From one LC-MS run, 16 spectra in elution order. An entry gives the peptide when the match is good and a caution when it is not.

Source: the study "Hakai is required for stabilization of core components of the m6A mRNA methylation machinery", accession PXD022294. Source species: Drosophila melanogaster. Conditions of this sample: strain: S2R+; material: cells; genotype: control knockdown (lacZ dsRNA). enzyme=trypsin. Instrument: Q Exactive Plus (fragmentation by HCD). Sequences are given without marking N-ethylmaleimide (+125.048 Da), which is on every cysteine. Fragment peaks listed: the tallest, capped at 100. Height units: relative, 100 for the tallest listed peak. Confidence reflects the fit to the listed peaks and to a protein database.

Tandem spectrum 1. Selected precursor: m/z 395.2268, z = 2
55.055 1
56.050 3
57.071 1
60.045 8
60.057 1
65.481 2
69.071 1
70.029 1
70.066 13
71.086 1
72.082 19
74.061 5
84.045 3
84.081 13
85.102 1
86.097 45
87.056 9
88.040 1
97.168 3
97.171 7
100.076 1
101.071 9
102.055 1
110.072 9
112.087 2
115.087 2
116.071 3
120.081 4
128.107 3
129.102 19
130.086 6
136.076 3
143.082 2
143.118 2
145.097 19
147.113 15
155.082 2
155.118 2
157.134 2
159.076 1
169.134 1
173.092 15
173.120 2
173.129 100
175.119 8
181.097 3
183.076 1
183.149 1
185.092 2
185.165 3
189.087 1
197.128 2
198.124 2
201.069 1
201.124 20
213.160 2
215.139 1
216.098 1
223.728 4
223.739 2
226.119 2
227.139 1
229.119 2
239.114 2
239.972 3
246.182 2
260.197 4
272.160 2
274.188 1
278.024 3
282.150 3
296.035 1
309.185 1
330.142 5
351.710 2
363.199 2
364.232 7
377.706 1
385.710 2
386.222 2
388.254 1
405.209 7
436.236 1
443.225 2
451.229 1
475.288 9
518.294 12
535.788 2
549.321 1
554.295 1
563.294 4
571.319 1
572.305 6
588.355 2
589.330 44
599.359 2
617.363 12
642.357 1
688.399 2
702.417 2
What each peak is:
| m/z | ion |
|---|---|
| 147.113 | y1 |
| 260.197 | y2 |
| 388.254 | y3 |
| 475.288 | y4 |
| 589.330 | y5 |
| 702.417 | y6 |
| 351.710 | y6^2 |
| 201.124 | b2 |
| 129.102 | y1-18 |
| 130.086 | y1-17 |
| 571.319 | y5-18 |
| 572.305 | y5-17 |
| 60.045 | a1 |
| 173.129 | a2 |
| 386.222 | prec-18^2 |
| 216.098 | internal-SQ |
| 330.142 | internal-NSQ |
| 443.225 | internal-LNSQ |
| 84.045 | Q-17 immonium |
| 84.081 | K-17 immonium |
| 86.097 | L/I immonium |
| 87.056 | N immonium |
| 101.071 | Q immonium |
Interpretation: SLNSQLK (confidence 90%)

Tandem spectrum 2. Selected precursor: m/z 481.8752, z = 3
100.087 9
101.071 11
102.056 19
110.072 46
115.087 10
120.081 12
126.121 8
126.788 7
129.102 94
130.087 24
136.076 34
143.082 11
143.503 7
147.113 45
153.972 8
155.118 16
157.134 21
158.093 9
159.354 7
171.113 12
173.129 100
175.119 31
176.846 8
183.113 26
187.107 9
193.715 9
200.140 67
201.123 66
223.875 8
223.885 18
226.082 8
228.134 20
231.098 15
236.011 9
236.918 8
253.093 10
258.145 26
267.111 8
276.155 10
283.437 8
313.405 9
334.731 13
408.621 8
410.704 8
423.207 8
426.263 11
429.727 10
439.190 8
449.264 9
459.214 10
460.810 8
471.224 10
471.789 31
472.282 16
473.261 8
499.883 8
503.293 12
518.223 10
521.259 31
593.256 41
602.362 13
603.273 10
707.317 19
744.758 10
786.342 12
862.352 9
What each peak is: -
Interpretation: no reliable match

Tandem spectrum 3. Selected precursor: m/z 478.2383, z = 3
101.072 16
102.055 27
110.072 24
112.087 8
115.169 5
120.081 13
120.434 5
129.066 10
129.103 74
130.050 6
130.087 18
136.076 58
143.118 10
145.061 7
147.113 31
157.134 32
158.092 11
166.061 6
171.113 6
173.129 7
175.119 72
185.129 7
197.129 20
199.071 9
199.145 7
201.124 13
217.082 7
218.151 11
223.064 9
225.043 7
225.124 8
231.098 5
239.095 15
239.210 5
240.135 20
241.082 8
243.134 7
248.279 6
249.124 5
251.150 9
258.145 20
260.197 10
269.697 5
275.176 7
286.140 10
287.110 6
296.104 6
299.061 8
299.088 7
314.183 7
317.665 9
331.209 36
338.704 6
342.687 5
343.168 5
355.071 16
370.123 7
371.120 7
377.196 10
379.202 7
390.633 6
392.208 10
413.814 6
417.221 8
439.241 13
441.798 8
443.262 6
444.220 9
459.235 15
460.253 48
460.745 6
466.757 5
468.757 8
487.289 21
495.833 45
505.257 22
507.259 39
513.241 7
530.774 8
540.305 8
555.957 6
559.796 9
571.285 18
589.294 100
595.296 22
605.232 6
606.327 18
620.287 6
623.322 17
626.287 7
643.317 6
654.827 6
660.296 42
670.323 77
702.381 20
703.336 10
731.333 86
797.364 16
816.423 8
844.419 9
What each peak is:
| m/z | ion |
|---|---|
| 175.119 | y1 |
| 331.209 | y3 |
| 460.253 | y4 |
| 589.294 | y5 |
| 702.381 | y6 |
| 459.235 | y12^3 |
| 158.092 | b3^2 |
| 444.220 | b4 |
| 660.296 | b6 |
| 731.333 | b7 |
| 844.419 | b8 |
| 314.183 | y3-17 |
| 571.285 | y5-18 |
| 342.687 | y6-18^2 |
| 513.241 | b5-18 |
| 703.336 | a7 |
| 816.423 | a8 |
| 286.140 | internal-EGV |
| 102.055 | E immonium |
| 112.087 | R-17 immonium |
Interpretation: GRTESEAIEEGVR (confidence 98%)

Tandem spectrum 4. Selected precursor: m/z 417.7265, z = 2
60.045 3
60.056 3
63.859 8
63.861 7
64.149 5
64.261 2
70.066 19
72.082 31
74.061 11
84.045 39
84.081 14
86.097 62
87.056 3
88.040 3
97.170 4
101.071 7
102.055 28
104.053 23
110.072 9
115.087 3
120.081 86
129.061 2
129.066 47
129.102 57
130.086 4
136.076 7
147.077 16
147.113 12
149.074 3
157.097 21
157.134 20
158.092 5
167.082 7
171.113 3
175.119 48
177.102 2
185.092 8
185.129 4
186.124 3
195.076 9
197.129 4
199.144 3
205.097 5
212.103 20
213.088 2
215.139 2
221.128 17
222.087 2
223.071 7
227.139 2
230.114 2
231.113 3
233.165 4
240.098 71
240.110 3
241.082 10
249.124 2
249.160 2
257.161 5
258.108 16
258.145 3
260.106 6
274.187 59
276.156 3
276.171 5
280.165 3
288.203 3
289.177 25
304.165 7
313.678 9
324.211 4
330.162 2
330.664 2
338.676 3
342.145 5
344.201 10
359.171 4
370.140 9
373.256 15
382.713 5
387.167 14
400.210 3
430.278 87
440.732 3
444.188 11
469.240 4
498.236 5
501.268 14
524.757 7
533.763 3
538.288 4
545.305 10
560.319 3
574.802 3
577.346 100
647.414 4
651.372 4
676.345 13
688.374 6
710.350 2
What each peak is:
| m/z | ion |
|---|---|
| 175.119 | y1 |
| 274.187 | y2 |
| 373.256 | y3 |
| 430.278 | y4 |
| 577.346 | y5 |
| 289.177 | y5^2 |
| 258.108 | b2 |
| 158.092 | y1-17 |
| 257.161 | y2-17 |
| 560.319 | y5-17 |
| 688.374 | y6-17 |
| 240.098 | b2-18 |
| 241.082 | b2-17 |
| 387.167 | b3-18 |
| 444.188 | b4-18 |
| 102.055 | a1 |
| 230.114 | a2 |
| 129.102 | internal-GV-28 |
| 157.097 | internal-GV |
| 177.102 | internal-FG-28 |
| 199.144 | internal-VV |
| 205.097 | internal-FG |
| 304.165 | internal-FGV |
| 72.082 | V immonium |
| 84.045 | E-18 immonium |
| 101.071 | Q immonium |
| 120.081 | F immonium |
Interpretation: EQFGVVR (confidence 90%)

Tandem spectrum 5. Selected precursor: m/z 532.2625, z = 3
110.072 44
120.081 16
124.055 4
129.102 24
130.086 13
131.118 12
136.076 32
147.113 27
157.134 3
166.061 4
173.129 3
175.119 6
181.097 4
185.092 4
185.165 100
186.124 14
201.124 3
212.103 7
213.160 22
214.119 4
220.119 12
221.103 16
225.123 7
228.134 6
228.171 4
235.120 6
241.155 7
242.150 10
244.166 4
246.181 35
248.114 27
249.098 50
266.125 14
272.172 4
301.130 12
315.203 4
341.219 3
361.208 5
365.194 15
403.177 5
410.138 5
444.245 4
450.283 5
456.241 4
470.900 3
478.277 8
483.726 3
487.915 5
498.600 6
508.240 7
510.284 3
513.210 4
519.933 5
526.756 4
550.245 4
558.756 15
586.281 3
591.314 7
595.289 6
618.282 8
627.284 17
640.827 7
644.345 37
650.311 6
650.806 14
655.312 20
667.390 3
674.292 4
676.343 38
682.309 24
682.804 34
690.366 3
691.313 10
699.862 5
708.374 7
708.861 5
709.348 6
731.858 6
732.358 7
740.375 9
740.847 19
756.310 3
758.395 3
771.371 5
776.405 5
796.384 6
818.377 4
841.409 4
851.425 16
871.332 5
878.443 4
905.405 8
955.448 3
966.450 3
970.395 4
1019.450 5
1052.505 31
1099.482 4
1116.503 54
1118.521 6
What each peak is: -
Interpretation: not identified
Part of the spectrum fits: LVQHPNSYFM[+15.9949]DVK [z=3] - y1 147.113, b2 213.160, y2 246.181, b3 341.219, y3 361.208, b4 478.277, y4 508.240, y5 655.312, b7 776.405, y6 818.377, y7 905.405, y8 1019.450, y9 1116.503

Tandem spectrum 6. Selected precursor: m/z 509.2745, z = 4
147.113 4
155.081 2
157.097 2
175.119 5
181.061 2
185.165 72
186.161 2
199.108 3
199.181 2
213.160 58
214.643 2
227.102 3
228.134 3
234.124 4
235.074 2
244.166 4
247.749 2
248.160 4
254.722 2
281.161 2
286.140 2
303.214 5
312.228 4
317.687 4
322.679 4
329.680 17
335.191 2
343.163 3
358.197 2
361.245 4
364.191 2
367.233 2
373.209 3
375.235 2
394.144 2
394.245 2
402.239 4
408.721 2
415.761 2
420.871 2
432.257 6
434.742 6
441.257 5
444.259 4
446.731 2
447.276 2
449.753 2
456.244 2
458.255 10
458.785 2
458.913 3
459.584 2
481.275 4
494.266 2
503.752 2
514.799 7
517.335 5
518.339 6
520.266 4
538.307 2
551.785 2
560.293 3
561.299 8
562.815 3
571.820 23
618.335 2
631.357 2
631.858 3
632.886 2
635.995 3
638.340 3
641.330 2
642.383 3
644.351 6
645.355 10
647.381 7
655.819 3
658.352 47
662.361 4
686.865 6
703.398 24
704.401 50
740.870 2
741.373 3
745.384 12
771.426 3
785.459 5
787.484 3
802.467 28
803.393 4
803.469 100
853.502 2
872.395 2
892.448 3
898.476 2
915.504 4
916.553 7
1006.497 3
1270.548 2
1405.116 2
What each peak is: -
Interpretation: no reliable match
Part of the spectrum fits: VLVGEGVLTK [z=2] - y1 147.113, b2 213.160, y2 248.160, b3 312.228, y3 361.245, y5 517.335, y7 703.398, y8 802.467

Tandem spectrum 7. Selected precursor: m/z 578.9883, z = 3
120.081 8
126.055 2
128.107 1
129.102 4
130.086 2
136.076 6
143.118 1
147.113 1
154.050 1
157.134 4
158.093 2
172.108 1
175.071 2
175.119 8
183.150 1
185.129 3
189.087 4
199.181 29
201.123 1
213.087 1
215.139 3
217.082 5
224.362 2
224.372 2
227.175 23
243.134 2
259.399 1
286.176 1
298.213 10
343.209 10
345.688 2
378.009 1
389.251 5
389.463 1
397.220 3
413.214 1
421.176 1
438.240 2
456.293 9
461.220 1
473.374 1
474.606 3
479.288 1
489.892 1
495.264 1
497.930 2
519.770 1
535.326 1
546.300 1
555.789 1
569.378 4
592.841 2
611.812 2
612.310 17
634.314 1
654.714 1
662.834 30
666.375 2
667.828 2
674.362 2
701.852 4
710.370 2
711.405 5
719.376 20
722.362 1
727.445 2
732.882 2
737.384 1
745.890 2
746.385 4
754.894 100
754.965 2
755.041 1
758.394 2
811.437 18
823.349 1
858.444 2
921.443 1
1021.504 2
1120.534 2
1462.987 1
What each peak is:
| m/z | ion |
|---|---|
| 175.119 | y1 |
| 389.251 | y3 |
| 438.240 | y8^2 |
| 519.770 | y9^2 |
| 612.310 | y11^2 |
| 662.834 | y12^2 |
| 719.376 | y13^2 |
| 754.894 | y14^2 |
| 811.437 | y15^2 |
| 227.175 | b2 |
| 298.213 | b3 |
| 158.093 | y1-17 |
| 858.444 | y8-17 |
| 1021.504 | y9-17 |
| 710.370 | y13-18^2 |
| 745.890 | y14-18^2 |
| 746.385 | y14-17^2 |
| 199.181 | a2 |
| 157.134 | internal-LA-28 |
| 185.129 | internal-LA |
| 189.087 | internal-DT-28 |
| 215.139 | internal-LT |
| 217.082 | internal-DT |
| 286.176 | internal-ALT |
| 136.076 | Y immonium |
Interpretation: ILALTGQYGTGRDTLR (confidence 99%)

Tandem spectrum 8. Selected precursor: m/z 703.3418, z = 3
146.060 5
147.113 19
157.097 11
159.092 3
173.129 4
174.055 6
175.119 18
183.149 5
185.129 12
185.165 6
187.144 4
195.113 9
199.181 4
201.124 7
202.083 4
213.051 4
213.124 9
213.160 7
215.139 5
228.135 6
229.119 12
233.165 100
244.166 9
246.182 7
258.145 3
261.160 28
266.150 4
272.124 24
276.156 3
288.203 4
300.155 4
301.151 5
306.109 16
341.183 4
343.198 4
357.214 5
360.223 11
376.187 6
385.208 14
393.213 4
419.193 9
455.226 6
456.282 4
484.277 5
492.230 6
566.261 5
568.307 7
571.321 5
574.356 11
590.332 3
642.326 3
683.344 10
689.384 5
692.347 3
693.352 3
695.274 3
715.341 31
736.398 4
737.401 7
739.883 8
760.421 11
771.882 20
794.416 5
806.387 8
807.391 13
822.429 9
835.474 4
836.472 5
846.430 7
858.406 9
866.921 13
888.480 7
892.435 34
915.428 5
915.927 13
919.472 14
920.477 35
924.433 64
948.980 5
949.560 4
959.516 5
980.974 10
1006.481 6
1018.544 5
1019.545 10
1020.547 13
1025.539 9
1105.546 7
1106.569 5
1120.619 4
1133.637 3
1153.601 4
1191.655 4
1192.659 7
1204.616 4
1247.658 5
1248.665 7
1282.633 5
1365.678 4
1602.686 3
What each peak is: -
Interpretation: none found
Part of the spectrum fits: GVDLVLNSLSEEK [z=2] - y1 147.113, b2 157.097, b3 272.124, y2 276.156, b4 385.208, b5 484.277, y4 492.230, y6 692.347, y7 806.387, y8 919.472, y9 1018.544

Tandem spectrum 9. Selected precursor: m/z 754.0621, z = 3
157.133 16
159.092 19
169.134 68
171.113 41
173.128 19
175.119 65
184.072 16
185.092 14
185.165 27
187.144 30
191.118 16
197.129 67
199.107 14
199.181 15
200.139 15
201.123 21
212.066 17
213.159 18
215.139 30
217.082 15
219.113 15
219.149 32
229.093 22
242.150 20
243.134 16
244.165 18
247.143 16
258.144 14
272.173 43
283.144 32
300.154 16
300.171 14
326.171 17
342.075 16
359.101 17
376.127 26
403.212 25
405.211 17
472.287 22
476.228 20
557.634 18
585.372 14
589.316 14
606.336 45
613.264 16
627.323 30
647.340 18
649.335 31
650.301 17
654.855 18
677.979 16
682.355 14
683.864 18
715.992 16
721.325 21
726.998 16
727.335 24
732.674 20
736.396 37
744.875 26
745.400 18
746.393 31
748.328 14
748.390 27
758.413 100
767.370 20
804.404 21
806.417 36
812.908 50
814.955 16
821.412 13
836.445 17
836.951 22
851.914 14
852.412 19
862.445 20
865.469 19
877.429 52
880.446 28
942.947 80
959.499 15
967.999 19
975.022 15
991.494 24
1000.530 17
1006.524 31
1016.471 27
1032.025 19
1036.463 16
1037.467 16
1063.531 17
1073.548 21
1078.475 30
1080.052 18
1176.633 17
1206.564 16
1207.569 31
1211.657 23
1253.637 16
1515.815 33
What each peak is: -
Interpretation: none found

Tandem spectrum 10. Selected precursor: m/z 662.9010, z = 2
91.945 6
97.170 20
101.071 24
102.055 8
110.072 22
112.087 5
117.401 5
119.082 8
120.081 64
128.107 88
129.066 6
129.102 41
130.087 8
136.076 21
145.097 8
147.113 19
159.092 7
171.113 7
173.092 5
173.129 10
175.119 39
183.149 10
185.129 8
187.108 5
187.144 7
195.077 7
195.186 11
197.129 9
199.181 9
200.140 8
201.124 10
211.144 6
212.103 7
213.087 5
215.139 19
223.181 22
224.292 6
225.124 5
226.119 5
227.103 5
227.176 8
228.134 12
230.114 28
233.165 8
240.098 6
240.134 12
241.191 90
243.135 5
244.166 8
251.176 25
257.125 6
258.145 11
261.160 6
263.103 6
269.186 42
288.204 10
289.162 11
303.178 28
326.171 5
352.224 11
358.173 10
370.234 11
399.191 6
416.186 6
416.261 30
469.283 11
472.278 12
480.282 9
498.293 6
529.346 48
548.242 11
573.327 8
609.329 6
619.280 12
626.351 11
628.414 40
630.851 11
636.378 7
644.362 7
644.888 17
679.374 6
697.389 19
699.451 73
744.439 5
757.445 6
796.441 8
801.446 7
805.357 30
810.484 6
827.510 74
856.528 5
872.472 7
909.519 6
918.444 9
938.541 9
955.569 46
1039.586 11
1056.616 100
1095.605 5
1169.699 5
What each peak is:
| m/z | ion |
|---|---|
| 175.119 | y1 |
| 303.178 | y2 |
| 416.261 | y3 |
| 529.346 | y4 |
| 101.071 | Q immonium |
| 112.087 | R-17 immonium |
Interpretation: KPDLLLDIIQR with an M+1 precursor (confidence 70%); else something else (confidence 30%)

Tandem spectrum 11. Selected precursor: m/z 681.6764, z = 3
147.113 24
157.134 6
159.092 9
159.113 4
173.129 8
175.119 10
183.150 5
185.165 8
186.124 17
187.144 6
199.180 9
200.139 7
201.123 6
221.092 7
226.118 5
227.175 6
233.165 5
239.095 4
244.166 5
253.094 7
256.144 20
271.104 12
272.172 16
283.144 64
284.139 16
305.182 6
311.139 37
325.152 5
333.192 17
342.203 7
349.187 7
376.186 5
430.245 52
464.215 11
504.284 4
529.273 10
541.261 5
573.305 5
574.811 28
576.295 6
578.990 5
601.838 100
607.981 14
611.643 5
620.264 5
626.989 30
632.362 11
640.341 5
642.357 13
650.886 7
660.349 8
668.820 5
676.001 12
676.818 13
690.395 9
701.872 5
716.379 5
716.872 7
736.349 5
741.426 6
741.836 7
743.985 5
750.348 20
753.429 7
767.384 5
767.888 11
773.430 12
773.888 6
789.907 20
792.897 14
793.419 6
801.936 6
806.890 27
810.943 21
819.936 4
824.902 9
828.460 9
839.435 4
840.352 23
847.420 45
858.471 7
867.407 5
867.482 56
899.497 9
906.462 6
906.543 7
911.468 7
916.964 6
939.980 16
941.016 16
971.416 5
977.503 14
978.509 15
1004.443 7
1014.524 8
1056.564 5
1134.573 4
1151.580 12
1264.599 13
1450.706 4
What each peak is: -
Interpretation: no confident match

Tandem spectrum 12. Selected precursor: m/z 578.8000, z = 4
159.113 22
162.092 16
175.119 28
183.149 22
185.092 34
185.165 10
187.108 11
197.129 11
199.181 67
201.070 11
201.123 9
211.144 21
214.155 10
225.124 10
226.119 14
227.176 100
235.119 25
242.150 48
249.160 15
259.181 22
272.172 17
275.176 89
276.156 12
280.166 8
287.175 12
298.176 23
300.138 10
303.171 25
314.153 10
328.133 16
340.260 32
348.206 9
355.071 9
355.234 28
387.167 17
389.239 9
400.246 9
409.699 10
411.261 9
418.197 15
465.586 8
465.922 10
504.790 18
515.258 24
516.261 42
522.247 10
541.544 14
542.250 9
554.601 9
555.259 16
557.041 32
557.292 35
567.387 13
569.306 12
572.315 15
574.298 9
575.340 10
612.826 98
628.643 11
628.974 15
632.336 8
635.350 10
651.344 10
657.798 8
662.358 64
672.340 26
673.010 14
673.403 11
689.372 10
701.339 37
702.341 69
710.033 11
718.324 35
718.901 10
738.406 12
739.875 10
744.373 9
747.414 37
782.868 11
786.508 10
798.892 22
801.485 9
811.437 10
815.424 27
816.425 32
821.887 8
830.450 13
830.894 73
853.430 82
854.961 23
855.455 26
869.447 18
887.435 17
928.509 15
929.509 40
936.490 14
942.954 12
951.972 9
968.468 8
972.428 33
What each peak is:
| m/z | ion |
|---|---|
| 175.119 | y1 |
| 348.206 | y5^2 |
| 504.790 | y8^2 |
| 569.306 | y9^2 |
| 612.826 | y10^2 |
| 662.358 | y11^2 |
| 718.901 | y12^2 |
| 747.414 | y13^2 |
| 811.437 | y14^2 |
| 854.961 | y15^2 |
| 936.490 | y16^2 |
| 328.133 | b2 |
| 738.406 | y13-18^2 |
| 300.138 | a2 |
| 574.298 | prec-18^4 |
| 855.455 | y15^2 M+1 |
Interpretation: VCLYSQGLVSELAEHNLRR (confidence 99%)

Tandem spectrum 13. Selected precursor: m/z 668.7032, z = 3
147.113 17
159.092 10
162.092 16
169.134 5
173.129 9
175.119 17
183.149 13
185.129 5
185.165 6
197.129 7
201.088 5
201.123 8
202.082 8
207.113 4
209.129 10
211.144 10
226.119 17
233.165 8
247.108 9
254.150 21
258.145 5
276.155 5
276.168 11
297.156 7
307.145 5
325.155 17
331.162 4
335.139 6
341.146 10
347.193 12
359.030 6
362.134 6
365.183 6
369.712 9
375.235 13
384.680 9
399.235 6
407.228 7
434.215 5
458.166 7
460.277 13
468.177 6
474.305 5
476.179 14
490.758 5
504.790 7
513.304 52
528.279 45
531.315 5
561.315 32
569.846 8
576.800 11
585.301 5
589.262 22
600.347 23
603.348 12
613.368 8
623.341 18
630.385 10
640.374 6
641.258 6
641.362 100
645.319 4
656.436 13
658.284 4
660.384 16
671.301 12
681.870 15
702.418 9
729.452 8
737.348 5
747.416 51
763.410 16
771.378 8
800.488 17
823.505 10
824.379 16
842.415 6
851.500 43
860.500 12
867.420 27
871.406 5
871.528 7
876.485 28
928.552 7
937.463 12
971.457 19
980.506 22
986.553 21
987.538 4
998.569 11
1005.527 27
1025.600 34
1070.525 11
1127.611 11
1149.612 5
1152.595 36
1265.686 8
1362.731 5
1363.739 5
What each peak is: -
Interpretation: not identified

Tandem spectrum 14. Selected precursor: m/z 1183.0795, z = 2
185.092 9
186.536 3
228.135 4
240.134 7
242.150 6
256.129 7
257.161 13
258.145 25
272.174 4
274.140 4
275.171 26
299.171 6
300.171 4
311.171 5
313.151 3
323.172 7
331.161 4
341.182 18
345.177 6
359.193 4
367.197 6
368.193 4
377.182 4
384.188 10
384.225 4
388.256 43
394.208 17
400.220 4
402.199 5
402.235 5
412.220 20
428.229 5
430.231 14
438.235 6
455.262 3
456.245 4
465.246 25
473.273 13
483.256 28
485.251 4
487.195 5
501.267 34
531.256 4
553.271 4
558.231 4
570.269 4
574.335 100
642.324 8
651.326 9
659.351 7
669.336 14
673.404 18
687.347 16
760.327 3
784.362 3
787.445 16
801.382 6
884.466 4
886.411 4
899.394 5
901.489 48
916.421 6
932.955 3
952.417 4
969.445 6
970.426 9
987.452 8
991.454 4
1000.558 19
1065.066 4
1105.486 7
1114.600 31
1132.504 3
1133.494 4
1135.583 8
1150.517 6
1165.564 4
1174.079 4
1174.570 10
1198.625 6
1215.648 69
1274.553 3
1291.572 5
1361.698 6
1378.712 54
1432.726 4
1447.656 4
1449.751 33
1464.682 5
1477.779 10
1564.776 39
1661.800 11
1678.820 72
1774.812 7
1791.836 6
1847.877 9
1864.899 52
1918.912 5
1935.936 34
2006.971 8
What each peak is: -
Interpretation: no peptide assigned

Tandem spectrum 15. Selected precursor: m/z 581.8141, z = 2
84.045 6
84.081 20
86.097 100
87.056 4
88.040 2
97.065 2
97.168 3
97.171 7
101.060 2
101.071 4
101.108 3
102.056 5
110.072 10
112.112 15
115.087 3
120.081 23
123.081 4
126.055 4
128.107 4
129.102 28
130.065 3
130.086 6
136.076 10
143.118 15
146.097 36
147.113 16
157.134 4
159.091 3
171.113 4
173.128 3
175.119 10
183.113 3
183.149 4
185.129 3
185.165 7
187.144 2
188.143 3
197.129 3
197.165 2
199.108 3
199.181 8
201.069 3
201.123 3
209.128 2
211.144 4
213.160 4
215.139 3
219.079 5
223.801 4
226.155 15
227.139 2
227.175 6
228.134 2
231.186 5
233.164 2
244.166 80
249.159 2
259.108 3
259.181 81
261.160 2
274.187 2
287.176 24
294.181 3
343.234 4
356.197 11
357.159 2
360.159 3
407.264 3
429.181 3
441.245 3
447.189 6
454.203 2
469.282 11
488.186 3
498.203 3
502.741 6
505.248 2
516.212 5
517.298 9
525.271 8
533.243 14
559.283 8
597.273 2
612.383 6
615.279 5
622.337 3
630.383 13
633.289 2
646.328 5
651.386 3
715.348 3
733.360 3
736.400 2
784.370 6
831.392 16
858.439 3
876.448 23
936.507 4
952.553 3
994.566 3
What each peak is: -
Interpretation: unknown

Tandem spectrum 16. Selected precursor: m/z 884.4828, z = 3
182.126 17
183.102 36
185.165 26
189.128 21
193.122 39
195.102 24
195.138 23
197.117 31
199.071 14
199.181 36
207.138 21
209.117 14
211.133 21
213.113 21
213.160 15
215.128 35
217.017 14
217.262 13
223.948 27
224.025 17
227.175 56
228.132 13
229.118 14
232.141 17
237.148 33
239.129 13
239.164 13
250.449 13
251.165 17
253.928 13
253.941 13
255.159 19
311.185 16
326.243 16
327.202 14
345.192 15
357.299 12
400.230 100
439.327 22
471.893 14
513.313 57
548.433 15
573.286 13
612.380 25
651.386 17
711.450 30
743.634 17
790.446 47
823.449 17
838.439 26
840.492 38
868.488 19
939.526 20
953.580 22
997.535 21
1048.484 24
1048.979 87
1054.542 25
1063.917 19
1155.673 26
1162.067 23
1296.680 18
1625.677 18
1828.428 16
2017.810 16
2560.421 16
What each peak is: -
Interpretation: no confident match